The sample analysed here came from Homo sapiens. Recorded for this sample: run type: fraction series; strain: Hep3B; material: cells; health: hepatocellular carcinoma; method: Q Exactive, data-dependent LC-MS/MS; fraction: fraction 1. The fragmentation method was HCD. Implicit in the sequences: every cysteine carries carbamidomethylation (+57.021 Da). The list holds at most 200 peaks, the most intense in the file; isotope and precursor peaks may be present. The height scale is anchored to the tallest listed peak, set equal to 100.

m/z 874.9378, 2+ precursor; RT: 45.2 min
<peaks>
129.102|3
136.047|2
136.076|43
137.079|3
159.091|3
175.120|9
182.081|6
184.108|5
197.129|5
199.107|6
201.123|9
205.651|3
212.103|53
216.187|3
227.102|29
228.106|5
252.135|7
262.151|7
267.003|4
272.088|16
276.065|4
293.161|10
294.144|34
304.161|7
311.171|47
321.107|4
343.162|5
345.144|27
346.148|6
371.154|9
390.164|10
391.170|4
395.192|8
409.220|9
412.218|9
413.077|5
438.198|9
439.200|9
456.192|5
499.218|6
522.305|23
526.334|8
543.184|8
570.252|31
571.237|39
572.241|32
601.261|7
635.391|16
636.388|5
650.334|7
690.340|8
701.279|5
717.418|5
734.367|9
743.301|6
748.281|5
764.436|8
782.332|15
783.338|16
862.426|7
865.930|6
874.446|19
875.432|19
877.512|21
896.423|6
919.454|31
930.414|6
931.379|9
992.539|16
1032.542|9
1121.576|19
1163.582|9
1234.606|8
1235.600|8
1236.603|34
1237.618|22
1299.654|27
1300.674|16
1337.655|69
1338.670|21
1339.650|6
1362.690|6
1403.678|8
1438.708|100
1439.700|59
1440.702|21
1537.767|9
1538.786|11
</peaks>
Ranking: {"NPVTTDEDLEIIFSR": 0.99}
Calculated monoisotopic mass: 1747.8628 Da
Precursor error: -1.0 ppm
Bond coverage: 13 of 14
Observed mass: 1747.861 Da
Residues the ladder does not order: N1-P2
Peaks accounted for: 175.120 = y1 +R, 262.151 = y2 +S, 409.220 = y3 +F, 522.305 = y4 +I, 635.391 = y5 +I, 764.436 = y6 +E, 877.512 = y7 +L, 992.539 = y8 +D, 1121.576 = y9 +E, 1236.603 = y10 +D, 1337.655 = y11 +T, 1438.708 = y12 +T, 1537.767 = y13 +V, 212.103 = b2 +NP, 311.171 = b3 +V, 412.218 = b4 +T, 293.161 = b3-H2O, 294.144 = b3-NH3, 395.192 = b4-NH3, 184.108 = a2, 865.930 = p-H2O++, 197.129 = PV internal, 201.123 = VT internal, 1338.670 = y11 isotope, 1439.700 = y12 isotope, 1440.702 = y12 2nd isotope